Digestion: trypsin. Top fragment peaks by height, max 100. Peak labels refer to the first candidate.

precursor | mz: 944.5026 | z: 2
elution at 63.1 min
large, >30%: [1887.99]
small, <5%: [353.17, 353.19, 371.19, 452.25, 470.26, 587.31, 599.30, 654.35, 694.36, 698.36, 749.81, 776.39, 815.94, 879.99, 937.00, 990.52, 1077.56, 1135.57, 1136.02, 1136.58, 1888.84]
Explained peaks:
- y6, 776.39
- y8, 990.52
- y9, 1077.56
- y14(2+), 815.94
- y15(2+), 879.99
- b3, 371.19
- b4, 470.26
- b5, 599.30
- b6, 698.36
- y10-NH3(2+), 587.31
- b4-H2O, 452.25
- prec, 1887.99
Match: EQLVEVLSTLTDREQK - 99%
PTMs: none
Calculated monoisotopic mass: 1886.9949 Da
Precursor error: -2.3 ppm
Matched intensity: 88%
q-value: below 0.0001
Precursor neutral mass: 1886.991 Da